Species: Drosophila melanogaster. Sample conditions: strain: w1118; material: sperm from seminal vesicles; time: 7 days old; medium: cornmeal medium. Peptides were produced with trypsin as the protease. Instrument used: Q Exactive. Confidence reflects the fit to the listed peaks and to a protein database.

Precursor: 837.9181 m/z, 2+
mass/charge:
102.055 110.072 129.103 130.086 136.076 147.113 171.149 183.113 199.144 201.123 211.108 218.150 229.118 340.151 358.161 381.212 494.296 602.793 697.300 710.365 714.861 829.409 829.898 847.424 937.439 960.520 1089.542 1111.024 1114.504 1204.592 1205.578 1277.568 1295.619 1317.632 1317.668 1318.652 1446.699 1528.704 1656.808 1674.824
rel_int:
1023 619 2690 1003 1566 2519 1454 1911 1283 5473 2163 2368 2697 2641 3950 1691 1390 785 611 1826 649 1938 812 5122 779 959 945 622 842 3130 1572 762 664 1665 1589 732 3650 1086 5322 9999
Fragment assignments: 147.11 -> y1 +K | 218.15 -> y2 +A | 381.21 -> y3 +Y | 494.30 -> y4 +I | 710.37 -> y6 +TD | 847.42 -> y7 +H | 960.52 -> y8 +L | 1089.54 -> y9 +E | 1204.59 -> y10 +D | 602.79 -> y10 2+ | 1317.67 -> y11 +L | 1446.70 -> y12 +E | 229.12 -> b2 +EV | 358.16 -> b3 +E | 1528.70 -> b13 | 129.10 -> y1-H2O | 130.09 -> y1-NH3 | 714.86 -> y12-H2O 2+ | 211.11 -> b2-H2O | 340.15 -> b3-H2O | 697.30 -> b6-H2O | 102.06 -> a1 | 201.12 -> a2 | 829.41 -> prec-NH3 2+ | 1674.82 -> prec | 110.07 -> immonium H | 136.08 -> immonium Y
Rank 1: EVELDELHTDIYAK
Estimated confidence: high, 99%
Other possibilities: none in contention
PTMs: none; Molecular formula: C74H115N17O27; Precursor mass error: +4.1 ppm; Backbone bonds with an ion: 11 of 13; Protein: Pyruvate dehydrogenase E1 component subunit alpha (Pdha2, Q9W4H4); Location: 359-372; Observed mass: 1673.822 Da; Residues whose order the peaks leave open: E1-V2, T9-D10